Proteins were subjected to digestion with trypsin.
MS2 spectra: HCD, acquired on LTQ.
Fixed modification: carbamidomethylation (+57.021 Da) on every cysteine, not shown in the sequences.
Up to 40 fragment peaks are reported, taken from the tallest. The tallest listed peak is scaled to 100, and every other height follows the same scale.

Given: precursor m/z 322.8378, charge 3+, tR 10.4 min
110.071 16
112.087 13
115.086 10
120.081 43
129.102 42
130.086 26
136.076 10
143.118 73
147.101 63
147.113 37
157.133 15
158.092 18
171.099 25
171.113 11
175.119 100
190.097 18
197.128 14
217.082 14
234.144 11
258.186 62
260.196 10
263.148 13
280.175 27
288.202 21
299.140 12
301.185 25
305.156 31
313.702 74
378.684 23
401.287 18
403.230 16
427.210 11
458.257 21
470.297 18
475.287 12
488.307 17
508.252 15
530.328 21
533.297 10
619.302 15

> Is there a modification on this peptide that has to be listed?
No.

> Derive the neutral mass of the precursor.
M = (m/z − 1.00728) × 3 = 965.492 Da.

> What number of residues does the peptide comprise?
Residue count: 8.

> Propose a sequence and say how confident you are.
LPHDISER
Confidence: almost certain

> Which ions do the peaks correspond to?
- 110.07: Imm-H
- 112.09: Imm-R-17
- 158.09: y1-17
- 175.12: y1
- 378.68: y6^2
- 427.21: y7^2
- 619.30: y5

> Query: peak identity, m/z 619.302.
The ion at m/z 619.302 is y5, corresponding to the last 5 residues (DISER), charge 1+.

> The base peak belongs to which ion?
For m/z 175.119, the assignment is y1: the last residue (R), charge 1+.

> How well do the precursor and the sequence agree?
From the calculated m/z, 322.8383, an error of -1.5 ppm follows.